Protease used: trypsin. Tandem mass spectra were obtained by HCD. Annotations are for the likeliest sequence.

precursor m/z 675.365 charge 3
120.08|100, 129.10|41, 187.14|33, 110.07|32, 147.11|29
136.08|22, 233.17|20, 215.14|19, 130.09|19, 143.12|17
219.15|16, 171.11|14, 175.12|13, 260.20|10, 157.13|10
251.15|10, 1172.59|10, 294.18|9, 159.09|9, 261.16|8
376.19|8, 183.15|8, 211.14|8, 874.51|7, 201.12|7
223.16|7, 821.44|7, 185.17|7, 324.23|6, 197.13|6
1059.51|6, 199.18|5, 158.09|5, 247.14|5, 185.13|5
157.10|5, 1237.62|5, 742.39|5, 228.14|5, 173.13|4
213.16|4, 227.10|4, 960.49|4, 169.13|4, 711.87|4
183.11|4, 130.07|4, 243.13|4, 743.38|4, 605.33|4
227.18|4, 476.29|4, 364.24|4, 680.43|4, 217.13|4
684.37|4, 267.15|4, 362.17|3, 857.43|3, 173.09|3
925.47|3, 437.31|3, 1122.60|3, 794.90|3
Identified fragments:
175.12 y(1)+
476.29 y(4)+
605.33 y(5)+
742.39 y(6)+
1059.51 y(9)+
1172.59 y(10)+
711.87 y(12)++
261.16 b(2)+
376.19 b(3)+
158.09 y(1)-NH3+
233.17 a(2)+
364.24 LIH internal
110.07 imm H
120.08 imm F
Proposed sequence: LFDLIHILTTDHETVTR, very strong, 99%
PTMs: none; Theoretical neutral mass: 2023.0738 Da; Bonds covered: 9 of 16; Observed mass: 2023.073 Da
Likely also present: TLVGVATFDSTIHFYNLK [z=3] - y(1)+ 147.11, b(2)+ 215.14, y(2)+ 260.20, y(5)+ 684.37, y(6)+ 821.44, y(9)+ 1122.60, y(10)+ 1237.62